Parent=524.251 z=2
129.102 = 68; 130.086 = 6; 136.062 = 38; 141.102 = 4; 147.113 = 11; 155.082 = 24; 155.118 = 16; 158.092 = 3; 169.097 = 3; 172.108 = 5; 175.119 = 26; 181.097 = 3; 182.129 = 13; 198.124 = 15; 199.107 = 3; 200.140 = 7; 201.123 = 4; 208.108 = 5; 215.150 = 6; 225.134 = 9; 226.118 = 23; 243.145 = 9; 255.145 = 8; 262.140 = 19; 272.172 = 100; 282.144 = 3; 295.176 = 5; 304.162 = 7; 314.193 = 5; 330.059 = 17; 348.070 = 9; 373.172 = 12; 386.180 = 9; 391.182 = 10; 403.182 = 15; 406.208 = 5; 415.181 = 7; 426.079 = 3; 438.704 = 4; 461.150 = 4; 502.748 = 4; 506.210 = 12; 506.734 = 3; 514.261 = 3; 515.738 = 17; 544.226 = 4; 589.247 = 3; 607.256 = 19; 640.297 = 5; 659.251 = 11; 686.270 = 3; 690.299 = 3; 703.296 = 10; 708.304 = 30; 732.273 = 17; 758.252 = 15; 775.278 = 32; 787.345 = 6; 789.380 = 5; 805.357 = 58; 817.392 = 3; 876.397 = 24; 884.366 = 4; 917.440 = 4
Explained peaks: y1 147.113, y2 262.140, y3 391.182, y4 506.210, y5 607.256, y6 708.304, y7 805.357, y7(2+) 403.182, y8 876.397, y8(2+) 438.704, b1 172.108, b2 243.145, y1-H2O 129.102, y1-NH3 130.086, y3-H2O 373.172, y5-H2O 589.247, y6-H2O 690.299, y7-H2O 787.345, b2-H2O 225.134, b2-NH3 226.118, b6-NH3 640.297, b8-NH3 884.366, a2 215.150, p-NH3(2+) 515.738, int PTTD 415.181, int TDED 461.150, int PTTDE 544.226, int PTTDED 659.251
Hits:
* [+43.0058]-KAPTTDEDK (0.99)
Formula: C42H70N12O19
Share of listed intensity explained: 48%
Bonds covered: 8 of 8
Neutral mass: 1046.487 Da

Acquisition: The sample was taken from Homo sapiens. The sample: clinical group: histologically normal; time: adult; material: monocytes; extract: basic reversed-phase peptide fractionation; method: basic reversed-phase fractionation, LTQ Orbitrap Elite; fraction: 18. Proteins were proteolysed with trypsin. The experiment used HCD for fragmentation.